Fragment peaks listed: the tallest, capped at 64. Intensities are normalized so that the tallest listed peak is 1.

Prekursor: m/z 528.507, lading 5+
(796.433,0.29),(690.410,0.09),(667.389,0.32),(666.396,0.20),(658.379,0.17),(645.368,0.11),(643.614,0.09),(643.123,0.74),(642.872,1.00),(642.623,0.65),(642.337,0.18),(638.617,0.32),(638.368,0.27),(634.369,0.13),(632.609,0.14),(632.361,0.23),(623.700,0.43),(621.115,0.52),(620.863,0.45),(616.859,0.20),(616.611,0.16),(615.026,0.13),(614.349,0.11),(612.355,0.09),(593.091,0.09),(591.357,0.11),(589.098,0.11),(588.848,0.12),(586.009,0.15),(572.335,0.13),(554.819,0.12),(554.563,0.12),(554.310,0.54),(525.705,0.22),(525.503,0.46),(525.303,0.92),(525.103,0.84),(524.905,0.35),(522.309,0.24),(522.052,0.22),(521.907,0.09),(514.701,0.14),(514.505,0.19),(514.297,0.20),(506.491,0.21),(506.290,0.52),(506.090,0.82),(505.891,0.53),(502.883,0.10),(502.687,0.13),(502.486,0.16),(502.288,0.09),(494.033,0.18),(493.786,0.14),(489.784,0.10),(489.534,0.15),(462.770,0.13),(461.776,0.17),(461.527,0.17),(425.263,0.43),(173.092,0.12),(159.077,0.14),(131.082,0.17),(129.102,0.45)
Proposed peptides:
  ASQRQAKIQRYKQKKELEHRL (confidence 99%)
Calculated mass: 2637.4939 Da; Matched intensity: 39%; Cleavages seen: 11 of 20; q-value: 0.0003; Species: Homo sapiens; Measured neutral mass: 2637.499 Da
Assigned peaks: 425.263 -> y3 | 554.310 -> y4 | 667.389 -> y5 | 796.433 -> y6 | 462.770 -> y7^2+ | 586.009 -> y13^3+ | 623.700 -> y14^3+ | 666.396 -> y15^3+ | 514.297 -> y20^5+ | 159.077 -> b2 | 642.337 -> b6 | 506.290 -> b9^2+ | 572.335 -> b14^3+ | 615.026 -> b15^3+ | 131.082 -> a2 | 524.905 -> parent-18^5+ | 525.103 -> parent-17^5+ | 525.303 -> parent-17^5+ iso1 | 525.503 -> parent-17^5+ iso2 | 525.705 -> parent-17^5+ iso3

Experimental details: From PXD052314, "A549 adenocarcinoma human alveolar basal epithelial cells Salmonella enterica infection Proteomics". The study's record names Escherichia coli and Homo sapiens. A549 cells infected with Salmonella enterica; MAPP proteasome-peptide isolation, proteasome pull-down and whole-cell extract; trypsin digestion for shotgun; label-free LC-MS/MS on Orbitrap Exploris 480. Sample details: strain: A549; material: cells. The experiment did not involve protease digestion of the sample. The instrument was Orbitrap Exploris 480, and the fragmentation method was HCD.